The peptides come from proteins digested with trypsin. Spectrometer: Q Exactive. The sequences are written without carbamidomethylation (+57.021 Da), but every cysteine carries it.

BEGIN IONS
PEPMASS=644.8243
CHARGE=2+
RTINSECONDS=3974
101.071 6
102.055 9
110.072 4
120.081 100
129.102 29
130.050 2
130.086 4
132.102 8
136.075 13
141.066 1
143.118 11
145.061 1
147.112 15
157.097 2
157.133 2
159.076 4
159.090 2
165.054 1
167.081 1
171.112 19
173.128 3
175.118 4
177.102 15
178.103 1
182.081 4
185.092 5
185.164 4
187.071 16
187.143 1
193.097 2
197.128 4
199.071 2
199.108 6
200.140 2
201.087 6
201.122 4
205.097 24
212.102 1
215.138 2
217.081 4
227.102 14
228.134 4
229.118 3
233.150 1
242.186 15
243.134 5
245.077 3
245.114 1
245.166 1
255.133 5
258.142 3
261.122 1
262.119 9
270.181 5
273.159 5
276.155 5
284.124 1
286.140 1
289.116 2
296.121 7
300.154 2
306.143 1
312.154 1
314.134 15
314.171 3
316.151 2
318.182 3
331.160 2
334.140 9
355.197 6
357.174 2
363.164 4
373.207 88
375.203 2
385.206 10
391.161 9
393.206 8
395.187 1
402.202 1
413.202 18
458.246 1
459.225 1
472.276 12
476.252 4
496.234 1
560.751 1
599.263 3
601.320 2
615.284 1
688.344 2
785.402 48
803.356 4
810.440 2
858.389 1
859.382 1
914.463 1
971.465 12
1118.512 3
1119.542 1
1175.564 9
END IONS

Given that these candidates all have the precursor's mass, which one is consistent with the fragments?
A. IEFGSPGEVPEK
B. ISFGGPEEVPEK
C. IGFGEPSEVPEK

It's C: IGFGEPSEVPEK. Totals of matched b and y ions: 7 for A, 7 for B and 13 for C.

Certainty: 0.99
Explained peaks:
  147.112 y1
  276.155 y2
  373.207 y3
  472.276 y4
  601.320 y5
  688.344 y6
  785.402 y7
  393.206 y7++
  971.465 y9
  1175.564 y11
  171.112 b2
  318.182 b3
  375.203 b4
  129.102 y1-H2O
  130.086 y1-NH3
  258.142 y2-H2O
  355.197 y3-H2O
  143.118 a2
  157.097 internal PS-CO
  159.076 internal GE-CO
  167.081 internal PS-H2O
  177.102 internal GF-CO
  185.092 internal PS
  187.071 internal GE
  197.128 internal VP
  199.071 internal SE-H2O
  199.108 internal EP-CO
  201.122 internal EV-CO
  205.097 internal GF
  217.081 internal SE
  227.102 internal EP
  229.118 internal EV
  262.119 internal GFG
  284.124 internal GEP
  296.121 internal EPS-H2O
  314.134 internal EPS
  316.151 internal SEV
  334.140 internal FGE
  391.161 internal GFGE
  413.202 internal PSEV
  102.055 imm(E)
  120.081 imm(F)
  178.103 internal GF-CO iso1